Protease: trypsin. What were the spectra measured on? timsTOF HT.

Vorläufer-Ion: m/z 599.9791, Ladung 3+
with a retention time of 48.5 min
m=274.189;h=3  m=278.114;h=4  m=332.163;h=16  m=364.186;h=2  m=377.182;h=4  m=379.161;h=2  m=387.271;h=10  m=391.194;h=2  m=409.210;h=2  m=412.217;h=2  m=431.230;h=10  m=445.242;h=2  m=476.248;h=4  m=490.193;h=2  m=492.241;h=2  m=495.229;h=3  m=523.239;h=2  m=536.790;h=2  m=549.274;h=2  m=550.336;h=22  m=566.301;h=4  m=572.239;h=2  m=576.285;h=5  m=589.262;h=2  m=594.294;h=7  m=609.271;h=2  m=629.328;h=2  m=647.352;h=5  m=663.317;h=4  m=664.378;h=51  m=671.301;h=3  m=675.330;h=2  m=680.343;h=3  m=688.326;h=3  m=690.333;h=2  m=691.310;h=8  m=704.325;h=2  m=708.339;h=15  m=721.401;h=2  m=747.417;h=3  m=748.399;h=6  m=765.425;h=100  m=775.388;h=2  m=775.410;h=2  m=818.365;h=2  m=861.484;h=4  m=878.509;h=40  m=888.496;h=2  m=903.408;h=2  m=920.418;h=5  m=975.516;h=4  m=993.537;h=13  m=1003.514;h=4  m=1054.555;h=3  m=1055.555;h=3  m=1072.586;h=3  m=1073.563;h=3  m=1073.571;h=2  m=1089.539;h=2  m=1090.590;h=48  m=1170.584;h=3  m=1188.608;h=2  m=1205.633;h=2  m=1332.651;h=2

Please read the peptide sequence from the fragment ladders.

Given a precursor m/z of 599.9791 and a charge of 3+, the neutral mass equals 1796.915 Da.

y ladder from the C-terminus, baseline water + proton = 19.018:
y2 274.189: +255.171 = a gap (could be R + V, in either order)
y3 387.271: +113.082 = L/I
y4 550.336: +163.065 = Y
y5 664.378: +114.042 = N
y6 765.425: +101.047 = T
y7 878.509: +113.084 = L/I
y8 993.537: +115.028 = D
y9 1090.590: +97.053 = P
How far from the last y ion to MH+? 707.33 = a stretch that the mass alone does not identify

b ions in order from the N-terminus, measured from a proton (1.007):
b? 332.163: +331.156 = a stretch that the mass alone does not identify
b? 431.230: +99.067 = V
b? 594.294: +163.064 = Y
b? 708.339: +114.045 = N
b? 920.418: +212.079 = a gap (could be D + P, in either order)

That gives {331.156}VYNPDLTNYL{255.171}; these steps do not settle the rest. Each L may be isoleucine.

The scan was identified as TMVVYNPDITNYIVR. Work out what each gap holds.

331.156 Da is TMV, whose residues add up to 331.157.
255.171 Da is VR, whose residues add up to 255.170.
Calculated mass 1796.913 Da; observed 1796.915 Da.

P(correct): 99%
Peaks accounted for:
274.189 → y2
278.114 → YN internal
332.163 → b3
377.182 → VYN internal
379.161 → TNY internal
387.271 → y3
391.194 → NYI internal
431.230 → b4
476.248 → VVYN internal
490.193 → YNPD internal
492.241 → ITNY internal
536.790 → y9-18^2
550.336 → y4
566.301 → a5
576.285 → b5-18
594.294 → b5
647.352 → y5-17
664.378 → y5
680.343 → a6
690.333 → b6-18
691.310 → b6-17
704.325 → PDITNY internal
708.339 → b6
747.417 → y6-18
748.399 → y6-17
765.425 → y6
861.484 → y7-17
878.509 → y7
920.418 → b8
993.537 → y8
1072.586 → y9-18
1073.563 → y9-17
1090.590 → y9